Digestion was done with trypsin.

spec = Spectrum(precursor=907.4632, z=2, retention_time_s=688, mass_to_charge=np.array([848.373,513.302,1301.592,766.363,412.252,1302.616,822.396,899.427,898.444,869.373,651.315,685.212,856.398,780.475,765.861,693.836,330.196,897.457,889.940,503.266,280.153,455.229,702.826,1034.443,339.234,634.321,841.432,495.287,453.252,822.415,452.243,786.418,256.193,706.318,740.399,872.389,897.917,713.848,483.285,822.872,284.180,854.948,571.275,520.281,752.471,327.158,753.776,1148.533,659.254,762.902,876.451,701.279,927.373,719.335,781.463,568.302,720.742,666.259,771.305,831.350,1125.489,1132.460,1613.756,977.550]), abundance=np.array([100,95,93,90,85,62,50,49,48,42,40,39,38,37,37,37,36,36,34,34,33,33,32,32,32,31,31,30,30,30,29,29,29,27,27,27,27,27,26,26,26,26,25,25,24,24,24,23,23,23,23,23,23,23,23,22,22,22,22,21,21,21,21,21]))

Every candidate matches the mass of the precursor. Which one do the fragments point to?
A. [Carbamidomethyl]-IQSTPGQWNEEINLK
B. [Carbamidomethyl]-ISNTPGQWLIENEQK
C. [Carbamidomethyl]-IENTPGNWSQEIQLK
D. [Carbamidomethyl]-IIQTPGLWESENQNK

D ([Carbamidomethyl]-IIQTPGLWESENQNK). Matched b and y fragment ions: 1 for A, 1 for B, 1 for C and 11 for D.

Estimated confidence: 90%
Peak assignments: [(412.252, "b3"), (495.287, "b4-18"), (503.266, "y4"), (513.302, "b4"), (651.315, "y11^2"), (719.335, "y6"), (765.861, "y13^2"), (780.475, "b7"), (822.396, "y14^2"), (831.350, "y7-17"), (848.373, "y7"), (898.444, "prec-18^2"), (1034.443, "y8"), (1301.592, "y11")]